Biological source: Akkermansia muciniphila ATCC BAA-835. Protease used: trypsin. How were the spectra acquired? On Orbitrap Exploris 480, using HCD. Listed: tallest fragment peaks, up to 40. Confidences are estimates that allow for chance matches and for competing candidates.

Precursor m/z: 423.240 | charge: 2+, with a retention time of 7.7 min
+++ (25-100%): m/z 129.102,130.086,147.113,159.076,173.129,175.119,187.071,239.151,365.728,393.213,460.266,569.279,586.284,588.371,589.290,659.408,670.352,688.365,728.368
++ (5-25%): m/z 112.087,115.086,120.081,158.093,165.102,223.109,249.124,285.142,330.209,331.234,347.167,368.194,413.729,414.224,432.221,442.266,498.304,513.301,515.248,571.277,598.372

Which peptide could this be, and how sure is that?
DAAKEALK (confident, 99%)

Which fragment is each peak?
147.113 -> y1 +K, 331.234 -> y3 +AL, 588.371 -> y5 +KE, 659.408 -> y6 +A, 330.209 -> y6 2+, 365.728 -> y7 2+ +A, 187.071 -> b2 +DA, 515.248 -> b5 +AKE, 586.284 -> b6 +A, 129.102 -> y1-H2O, 130.086 -> y1-NH3, 442.266 -> y4-H2O, 368.194 -> b4-H2O, 249.124 -> b5-H2O 2+, 159.076 -> a2

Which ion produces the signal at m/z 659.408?
The annotation at m/z 659.408 is y6, which stands for the last 6 residues (AKEALK), charge 1+.